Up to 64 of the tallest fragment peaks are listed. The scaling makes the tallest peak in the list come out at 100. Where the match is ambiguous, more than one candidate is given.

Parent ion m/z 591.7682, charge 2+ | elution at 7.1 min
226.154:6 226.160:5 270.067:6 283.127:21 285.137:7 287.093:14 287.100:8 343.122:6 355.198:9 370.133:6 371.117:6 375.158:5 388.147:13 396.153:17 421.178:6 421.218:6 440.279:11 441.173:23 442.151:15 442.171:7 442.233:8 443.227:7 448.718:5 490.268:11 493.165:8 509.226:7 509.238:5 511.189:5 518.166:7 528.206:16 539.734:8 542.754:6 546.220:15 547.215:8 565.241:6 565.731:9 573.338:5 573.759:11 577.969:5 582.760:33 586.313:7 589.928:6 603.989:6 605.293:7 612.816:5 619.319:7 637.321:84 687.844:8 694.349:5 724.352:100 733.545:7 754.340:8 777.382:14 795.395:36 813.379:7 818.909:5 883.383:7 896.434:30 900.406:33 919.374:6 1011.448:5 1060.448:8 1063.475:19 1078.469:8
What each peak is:
* 283.127 = y2 +YT
* 637.321 = y5 +PKE
* 724.352 = y6 +S
* 795.395 = y7 +A
* 896.434 = y8 +T
* 448.718 = y8(2+)
* 1011.448 = y9 +D
* 287.100 = b3 +NGD
* 388.147 = b4 +T
* 546.220 = b6 +AS
* 900.406 = b9 +PKE
* 1063.475 = b10 +Y
* 619.319 = y5-18
* 777.382 = y7-18
* 270.067 = b3-17
* 370.133 = b4-18
* 371.117 = b4-17
* 441.173 = b5-18
* 442.151 = b5-17
* 528.206 = b6-18
* 754.340 = b8-17
* 883.383 = b9-17
* 582.760 = p-18(2+)
* 226.154 = internal PK
* 355.198 = internal PKE
* 442.233 = internal SPKE
Suggested sequence: NGDTASPKEYT
Confidence: very strong
Modifications: none | Calculated monoisotopic mass: 1181.5200 Da | Precursor mass error: +1.5 ppm | Explained intensity: 66% | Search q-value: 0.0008 | Protein's organism: Mus musculus | Residues the ladder does not order: N1-G2, P7-E9

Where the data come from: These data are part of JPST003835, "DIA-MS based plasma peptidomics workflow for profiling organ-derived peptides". Origin (species): Mus musculus. Sample conditions: material: pancreas; extract: endogenous peptide extract. No protease was added before measurement. For these measurements the instrument was timsTOF HT.